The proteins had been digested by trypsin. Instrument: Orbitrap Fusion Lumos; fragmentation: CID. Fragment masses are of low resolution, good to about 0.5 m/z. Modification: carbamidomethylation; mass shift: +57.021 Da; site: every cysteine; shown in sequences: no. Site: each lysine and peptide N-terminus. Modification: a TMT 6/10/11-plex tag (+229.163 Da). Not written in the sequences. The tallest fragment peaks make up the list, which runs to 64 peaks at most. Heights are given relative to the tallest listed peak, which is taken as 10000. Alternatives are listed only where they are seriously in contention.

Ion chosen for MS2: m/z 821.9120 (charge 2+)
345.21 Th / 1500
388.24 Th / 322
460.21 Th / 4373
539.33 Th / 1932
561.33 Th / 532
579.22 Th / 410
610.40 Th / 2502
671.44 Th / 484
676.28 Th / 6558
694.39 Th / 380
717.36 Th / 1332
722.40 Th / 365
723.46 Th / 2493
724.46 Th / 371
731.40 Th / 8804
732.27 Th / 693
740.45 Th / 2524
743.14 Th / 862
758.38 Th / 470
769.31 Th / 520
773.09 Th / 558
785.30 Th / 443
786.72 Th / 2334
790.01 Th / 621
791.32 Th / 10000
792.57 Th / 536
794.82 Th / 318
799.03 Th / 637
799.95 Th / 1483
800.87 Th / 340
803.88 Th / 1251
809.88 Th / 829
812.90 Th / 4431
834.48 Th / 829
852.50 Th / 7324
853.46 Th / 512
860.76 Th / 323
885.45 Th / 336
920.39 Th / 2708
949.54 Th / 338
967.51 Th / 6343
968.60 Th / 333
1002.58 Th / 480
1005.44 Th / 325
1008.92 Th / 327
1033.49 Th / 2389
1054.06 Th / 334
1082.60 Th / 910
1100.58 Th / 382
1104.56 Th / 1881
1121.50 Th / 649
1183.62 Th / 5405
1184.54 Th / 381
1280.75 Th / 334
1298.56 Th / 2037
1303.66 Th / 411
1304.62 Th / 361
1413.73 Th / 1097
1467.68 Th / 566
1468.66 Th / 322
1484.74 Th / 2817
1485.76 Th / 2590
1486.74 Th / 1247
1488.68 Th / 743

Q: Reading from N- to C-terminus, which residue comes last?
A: Tyrosine, written Y.

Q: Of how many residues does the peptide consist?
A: Residue count: 10.

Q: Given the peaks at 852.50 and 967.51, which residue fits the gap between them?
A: Observed 115.01, residue mass 115.03, matched to aspartate (D).

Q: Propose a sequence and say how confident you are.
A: DDTDDEIAKY - 99%

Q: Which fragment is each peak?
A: b1 = 345.21; b2 = 460.21; y2 = 539.33; b3 = 561.33; y3 = 610.40; b4 = 676.28; y4 = 723.46; y4 iso1 = 724.46; b9^2 = 731.40; b5 = 791.32; precursor-18^2 = 812.90; y5-18 = 834.48; y5 = 852.50; y5 iso1 = 853.46; b6 = 920.39; y6-18 = 949.54; y6 = 967.51; y6 iso1 = 968.60; a7 = 1005.44; b7 = 1033.49; y7 = 1082.60; b8 = 1104.56; y8 = 1183.62; y8 iso1 = 1184.54; y9-18 = 1280.75; y9 = 1298.56